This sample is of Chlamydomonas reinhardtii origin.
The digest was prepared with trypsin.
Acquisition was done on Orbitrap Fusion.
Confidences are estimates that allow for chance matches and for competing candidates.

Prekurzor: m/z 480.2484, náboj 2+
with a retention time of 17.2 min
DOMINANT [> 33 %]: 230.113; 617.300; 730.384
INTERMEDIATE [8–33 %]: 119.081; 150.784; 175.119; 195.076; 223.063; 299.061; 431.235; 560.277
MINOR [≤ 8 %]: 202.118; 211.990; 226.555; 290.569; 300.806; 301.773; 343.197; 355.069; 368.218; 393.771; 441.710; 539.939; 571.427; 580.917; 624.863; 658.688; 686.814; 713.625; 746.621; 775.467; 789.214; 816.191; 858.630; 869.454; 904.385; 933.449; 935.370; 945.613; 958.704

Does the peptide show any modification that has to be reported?
No, nothing to report.

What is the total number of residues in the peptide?
9 residues in total.

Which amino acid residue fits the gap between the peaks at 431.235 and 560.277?
For a gap of 129.042, the match is glutamate (E), with residue mass 129.043.

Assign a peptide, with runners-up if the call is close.
#1 TQIGEGQAR: firm

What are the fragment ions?
730.384 -> y_7; 617.300 -> y_6; 230.113 -> b_2; 431.235 -> y_4; 560.277 -> y_5; 175.119 -> y_1; 202.118 -> a_2; 343.197 -> b_3

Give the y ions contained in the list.
y1, y4, y5, y6 and y7.

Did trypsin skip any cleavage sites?
None were missed.